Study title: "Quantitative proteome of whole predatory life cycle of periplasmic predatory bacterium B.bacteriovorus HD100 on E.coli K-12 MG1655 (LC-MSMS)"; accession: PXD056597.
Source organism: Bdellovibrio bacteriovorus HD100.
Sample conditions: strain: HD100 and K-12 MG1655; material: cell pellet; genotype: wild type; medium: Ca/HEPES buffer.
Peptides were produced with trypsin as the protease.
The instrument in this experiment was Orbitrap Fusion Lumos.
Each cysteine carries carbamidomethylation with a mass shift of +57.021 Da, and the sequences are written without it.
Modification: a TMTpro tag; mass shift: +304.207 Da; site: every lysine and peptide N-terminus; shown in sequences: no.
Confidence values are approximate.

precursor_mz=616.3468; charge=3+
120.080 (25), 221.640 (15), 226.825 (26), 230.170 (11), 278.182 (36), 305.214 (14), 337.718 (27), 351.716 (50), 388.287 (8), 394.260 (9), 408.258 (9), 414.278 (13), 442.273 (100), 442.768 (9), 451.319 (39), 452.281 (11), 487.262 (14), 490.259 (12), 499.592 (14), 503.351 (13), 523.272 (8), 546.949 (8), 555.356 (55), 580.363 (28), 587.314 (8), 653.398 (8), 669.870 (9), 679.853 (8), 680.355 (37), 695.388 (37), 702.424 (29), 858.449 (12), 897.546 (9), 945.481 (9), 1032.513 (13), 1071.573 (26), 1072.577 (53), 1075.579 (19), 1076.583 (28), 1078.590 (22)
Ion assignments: 451.319 = y1 | 580.363 = y2 | 695.388 = y3 | 858.449 = y4 | 945.481 = y5 | 1032.513 = y6 | 442.273 = b1 | 221.640 = b1++ | 555.356 = b2 | 278.182 = b2++ | 702.424 = b3 | 351.716 = b3++ | 408.258 = b4++ | 442.768 = b5-H2O++ | 414.278 = a1 | 120.080 = imm. F | 305.214 = tag ion
Call: HIFISSYDEK
How sure: firm
Monoisotopic mass: 1846.0122 Da
Precursor mass error: +3.4 ppm
Protein match: ABC transporter ATP-binding protein (Bd1769, Q6MM73)
Species: Bdellovibrio bacteriovorus
Order taken from the database: none